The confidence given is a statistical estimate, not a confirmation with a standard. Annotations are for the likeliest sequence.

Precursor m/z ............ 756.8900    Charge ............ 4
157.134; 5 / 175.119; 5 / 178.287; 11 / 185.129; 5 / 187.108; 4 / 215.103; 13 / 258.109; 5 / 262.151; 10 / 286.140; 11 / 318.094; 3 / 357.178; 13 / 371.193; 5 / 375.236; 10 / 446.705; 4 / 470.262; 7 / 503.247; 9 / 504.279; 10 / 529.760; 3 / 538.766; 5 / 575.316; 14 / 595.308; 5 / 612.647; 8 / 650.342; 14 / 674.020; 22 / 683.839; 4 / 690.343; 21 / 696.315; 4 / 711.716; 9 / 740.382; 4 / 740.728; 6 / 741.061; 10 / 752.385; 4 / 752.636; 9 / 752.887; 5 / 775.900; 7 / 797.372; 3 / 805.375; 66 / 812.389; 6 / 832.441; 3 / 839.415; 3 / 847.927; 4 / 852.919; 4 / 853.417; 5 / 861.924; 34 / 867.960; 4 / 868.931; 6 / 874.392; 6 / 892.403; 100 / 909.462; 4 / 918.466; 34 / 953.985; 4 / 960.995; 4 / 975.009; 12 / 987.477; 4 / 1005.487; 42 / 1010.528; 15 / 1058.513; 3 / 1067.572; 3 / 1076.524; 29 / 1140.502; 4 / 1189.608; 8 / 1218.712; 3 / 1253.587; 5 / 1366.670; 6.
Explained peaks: y1+ (175.119); y2+ (262.151); y3+ (375.236); y4+ (504.279); y5+ (575.316); y6+ (690.343); y7+ (805.375); y8+ (892.403); y8++ (446.705); y9+ (1005.487); y9++ (503.247); y10+ (1076.524); y10++ (538.766); y11+ (1189.608); y11++ (595.308); b2+ (215.103); b3+ (286.140); b4+ (357.178); b5+ (470.262); b13+ (1366.670); b13++ (683.839); b16++ (861.924); b17++ (918.466); b18++ (975.009); b19++ (1010.528); y8-H2O+ (874.392); y9-H2O+ (987.477); y10-H2O+ (1058.513); y10-H2O++ (529.760); b8-H2O+ (797.372); b16-H2O++ (852.919); b16-NH3++ (853.417); b17-H2O++ (909.462); a2+ (187.108); prec-H2O++++ (752.385); prec-NH3++++ (752.636); internal AI-CO (157.134); internal AI (185.129); internal DAA (258.109); internal SDD (318.094); internal DAAI (371.193); prec-NH3++++ isotope (752.887)
Proposed peptides:
1. VDAAIEESVIAHMNELLIALSDDAELSR [confident, 99%]
Chemical formula: C129H214N34O47S
Calculated monoisotopic mass: 3023.5121 Da
Error: +6.2 ppm
Protein match: Uncharacterized protein YdcY (ydcY, P64457)
Protein positions: 11-38
Protein's organism: Escherichia coli
Neutral mass: 3023.531 Da

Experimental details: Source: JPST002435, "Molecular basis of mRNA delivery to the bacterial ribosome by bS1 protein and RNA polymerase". The sample originates from Escherichia coli. Conditions of this sample: fraction: peptide SEC fraction 6. The proteins had been digested by trypsin. Instrument: Orbitrap Fusion Lumos (fragmentation by HCD).